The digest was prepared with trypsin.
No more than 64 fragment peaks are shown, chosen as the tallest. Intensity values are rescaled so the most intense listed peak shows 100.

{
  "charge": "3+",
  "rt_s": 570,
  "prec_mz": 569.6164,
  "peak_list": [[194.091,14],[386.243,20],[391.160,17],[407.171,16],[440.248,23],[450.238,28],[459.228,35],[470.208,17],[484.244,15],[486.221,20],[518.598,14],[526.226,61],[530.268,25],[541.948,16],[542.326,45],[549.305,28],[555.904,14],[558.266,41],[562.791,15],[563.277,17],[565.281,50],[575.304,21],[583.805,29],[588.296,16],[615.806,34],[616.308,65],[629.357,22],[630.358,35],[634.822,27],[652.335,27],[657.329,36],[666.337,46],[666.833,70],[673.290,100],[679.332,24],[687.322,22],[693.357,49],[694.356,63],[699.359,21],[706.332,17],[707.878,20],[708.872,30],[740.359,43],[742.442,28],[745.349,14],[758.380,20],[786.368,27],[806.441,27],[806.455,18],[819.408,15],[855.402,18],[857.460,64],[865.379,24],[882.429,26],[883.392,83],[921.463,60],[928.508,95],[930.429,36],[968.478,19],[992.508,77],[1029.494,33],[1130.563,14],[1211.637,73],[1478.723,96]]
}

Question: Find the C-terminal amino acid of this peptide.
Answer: K = lysine.

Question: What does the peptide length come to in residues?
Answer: Its length is 16 residues.

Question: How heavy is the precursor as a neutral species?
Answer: The calculation (m/z − 1.00728) × 3 returns 1705.827 Da.

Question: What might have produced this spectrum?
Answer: EVFTTHADLSGVM[+15.9949]GVK
Assignment confidence: 99%
Other possibilities: n/a

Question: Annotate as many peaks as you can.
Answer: internal-SGVM[+15.9949] at 391.160 | y4 at 450.238 | b4-H2O at 459.228 | y6-CH4SO at 542.326 | y5 at 549.305 | y11^2 at 565.281 | y12-CH4SO^2 at 583.805 | y12^2 at 615.806 | y7-CH4SO at 629.357 | y13-H2O^2 at 657.329 | y13^2 at 666.337 | y13^2 13C at 666.833 | y7 at 693.357 | y8-CH4SO at 742.442 | a7 at 758.380 | b7 at 786.368 | y8 at 806.441 | b8-H2O at 883.392 | y9 at 921.463 | y10-CH4SO at 928.508 | y10 at 992.508 | y14 at 1478.723

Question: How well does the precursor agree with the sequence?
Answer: -4.2 ppm, based on a calculated m/z of 569.6188.